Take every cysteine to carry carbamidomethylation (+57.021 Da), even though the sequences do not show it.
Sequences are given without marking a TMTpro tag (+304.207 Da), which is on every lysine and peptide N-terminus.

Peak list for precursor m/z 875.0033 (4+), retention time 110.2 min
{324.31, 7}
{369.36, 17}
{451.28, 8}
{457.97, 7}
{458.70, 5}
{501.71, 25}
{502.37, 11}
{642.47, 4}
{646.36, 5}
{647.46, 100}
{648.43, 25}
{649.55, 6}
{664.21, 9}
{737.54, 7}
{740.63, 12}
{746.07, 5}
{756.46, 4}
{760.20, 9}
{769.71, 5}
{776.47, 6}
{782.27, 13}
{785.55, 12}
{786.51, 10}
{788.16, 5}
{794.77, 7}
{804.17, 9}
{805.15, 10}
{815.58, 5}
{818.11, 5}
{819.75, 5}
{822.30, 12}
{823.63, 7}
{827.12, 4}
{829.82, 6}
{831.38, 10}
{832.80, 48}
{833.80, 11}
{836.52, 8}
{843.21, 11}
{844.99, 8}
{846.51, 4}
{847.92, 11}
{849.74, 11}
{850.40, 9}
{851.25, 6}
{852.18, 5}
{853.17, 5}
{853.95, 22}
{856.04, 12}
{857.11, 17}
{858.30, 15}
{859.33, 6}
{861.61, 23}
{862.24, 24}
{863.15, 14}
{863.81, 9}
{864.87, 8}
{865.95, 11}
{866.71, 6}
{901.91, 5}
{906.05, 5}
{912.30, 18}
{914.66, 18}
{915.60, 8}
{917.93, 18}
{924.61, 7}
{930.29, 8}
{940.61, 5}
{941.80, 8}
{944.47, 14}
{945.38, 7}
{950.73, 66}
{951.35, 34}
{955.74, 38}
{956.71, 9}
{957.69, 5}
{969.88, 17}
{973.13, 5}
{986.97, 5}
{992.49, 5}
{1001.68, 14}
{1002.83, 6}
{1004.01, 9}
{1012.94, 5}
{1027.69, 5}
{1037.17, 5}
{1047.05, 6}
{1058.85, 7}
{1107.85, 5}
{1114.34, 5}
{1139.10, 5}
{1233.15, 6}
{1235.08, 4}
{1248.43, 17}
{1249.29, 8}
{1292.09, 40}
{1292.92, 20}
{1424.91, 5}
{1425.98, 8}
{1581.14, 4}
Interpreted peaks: 451.28: y1; 647.46: y3; 324.31: y3^2+; 914.66: y6; 1001.68: y7; 794.77: y12^2+; 1107.85: y18^2+; 1248.43: y21^2+; 737.54: b1; 369.36: b1^2+; 642.47: b7^2+; 740.63: b9^2+; 847.92: b11^2+; 912.30: b12^2+; 955.74: b13^2+; 1004.01: b14^2+; 1292.09: b19^2+; 1425.98: b22^2+; 785.55: y12-H2O^2+; 501.71: y7^2+ or b4^2+; 648.43: y3 iso1; 915.60: y6 iso1
Putative peptide: KPPAPPSPVQSQSPSTN(deam)WSPAVPVK
Assignment confidence: 50%
Close rivals: KPPAPPSPVQSQSPSTNWSPAVPVK picked at isotope +1 (40%)
From protein: Serine/arginine repetitive matrix protein 1 (SRRM1, Q8IYB3) | Observed mass: 3495.984 Da

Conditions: The biological source of the sample is Homo sapiens. Proteolysis: trypsin. The mass spectrometer used was Orbitrap Fusion, with CID as the fragmentation method. Expect fragment mass errors of up to 0.5 m/z.